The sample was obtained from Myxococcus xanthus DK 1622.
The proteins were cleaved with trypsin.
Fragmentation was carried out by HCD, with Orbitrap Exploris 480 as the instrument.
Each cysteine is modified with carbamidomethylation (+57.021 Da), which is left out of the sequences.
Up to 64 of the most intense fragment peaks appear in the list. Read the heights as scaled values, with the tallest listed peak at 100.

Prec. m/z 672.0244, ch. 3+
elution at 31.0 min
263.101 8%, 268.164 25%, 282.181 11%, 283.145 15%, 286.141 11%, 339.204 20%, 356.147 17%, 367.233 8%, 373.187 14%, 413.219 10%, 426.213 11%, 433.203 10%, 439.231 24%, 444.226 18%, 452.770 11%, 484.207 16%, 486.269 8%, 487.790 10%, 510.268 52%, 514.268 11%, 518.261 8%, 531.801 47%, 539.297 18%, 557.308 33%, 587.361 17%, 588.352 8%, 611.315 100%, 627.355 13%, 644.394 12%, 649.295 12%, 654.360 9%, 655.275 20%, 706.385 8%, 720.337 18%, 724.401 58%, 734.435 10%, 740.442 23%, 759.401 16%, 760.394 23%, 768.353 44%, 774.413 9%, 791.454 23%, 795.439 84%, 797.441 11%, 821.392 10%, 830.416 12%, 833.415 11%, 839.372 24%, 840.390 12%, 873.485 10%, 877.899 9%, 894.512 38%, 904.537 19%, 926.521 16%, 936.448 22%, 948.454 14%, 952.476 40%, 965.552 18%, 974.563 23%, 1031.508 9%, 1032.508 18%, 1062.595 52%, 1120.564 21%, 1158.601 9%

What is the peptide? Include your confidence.
ALPEEQGGGIPAVALTAYTR
Chance of being right: 99%

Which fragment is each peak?
int(GIP) (268.164), b3+ (282.181), int(GIPA) (339.204), int(PEE) (356.147), y3+ (439.231), int(PEEQ) (484.207), y4+ (510.268), y10++ (531.801), y5+ (611.315), y6-H2O+ (706.385), y6+ (724.401), y7+ (795.439), y8+ (894.512), b10+ (952.476), y9+ (965.552), b11-H2O+ (1031.508), b11-NH3+ (1032.508), y10+ (1062.595), b12+ (1120.564)

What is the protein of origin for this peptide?
histidine kinase (MXAN_2785, Q1D8M1), residues 1017 to 1036.

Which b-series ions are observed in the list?
b3, b10 and b12.

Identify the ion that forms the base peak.
The peak at m/z 611.315 is the ion y5+, which here means the last 5 residues (TAYTR), charge 1+.